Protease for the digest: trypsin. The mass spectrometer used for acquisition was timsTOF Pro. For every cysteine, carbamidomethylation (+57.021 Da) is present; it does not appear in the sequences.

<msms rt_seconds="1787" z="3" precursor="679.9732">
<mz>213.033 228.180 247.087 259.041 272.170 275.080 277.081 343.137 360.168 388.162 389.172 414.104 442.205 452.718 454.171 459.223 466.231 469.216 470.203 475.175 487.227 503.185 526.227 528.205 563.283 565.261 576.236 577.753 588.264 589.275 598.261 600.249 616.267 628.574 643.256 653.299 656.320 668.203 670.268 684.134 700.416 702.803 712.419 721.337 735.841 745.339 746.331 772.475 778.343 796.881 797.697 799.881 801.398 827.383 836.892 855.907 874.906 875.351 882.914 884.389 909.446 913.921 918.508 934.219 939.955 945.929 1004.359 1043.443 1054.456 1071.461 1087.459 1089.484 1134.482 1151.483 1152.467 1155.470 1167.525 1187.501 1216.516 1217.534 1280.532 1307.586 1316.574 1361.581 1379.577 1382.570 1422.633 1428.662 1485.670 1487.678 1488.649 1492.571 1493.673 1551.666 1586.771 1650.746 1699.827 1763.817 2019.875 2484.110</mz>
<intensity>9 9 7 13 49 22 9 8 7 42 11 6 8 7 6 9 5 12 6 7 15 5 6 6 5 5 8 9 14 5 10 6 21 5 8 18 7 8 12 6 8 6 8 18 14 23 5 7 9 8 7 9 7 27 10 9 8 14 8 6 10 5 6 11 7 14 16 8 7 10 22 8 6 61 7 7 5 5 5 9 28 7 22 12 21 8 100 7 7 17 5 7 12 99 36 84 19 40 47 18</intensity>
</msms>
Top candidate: CNIVEPM(ox)TGQGYERDPR
Conf.: 0.90
Next best: none
PTMs: oxidation on M7; Calculated mass: 2036.9044 Da; Explained intensity: 39%; Bonds covered: 5 of 16; Precursor neutral mass: 2036.898 Da; Residues whose order the peaks leave open: C1-N2, P6-D15, P16-R17
Ions assigned:
  272.170 y2
  1422.633 y12
  1551.666 y13
  1650.746 y14
  1763.817 y15
  275.080 b2
  388.162 b3
  487.227 b4
  616.267 b5
  1307.586 y11-H2O
  702.803 y12-H2O^2
  1487.678 y13-CH4SO
  1699.827 y15-CH4SO
  469.216 b4-H2O
  470.203 b4-NH3
  598.261 b5-H2O
  875.351 b15-NH3^2
  247.087 a2
  360.168 a3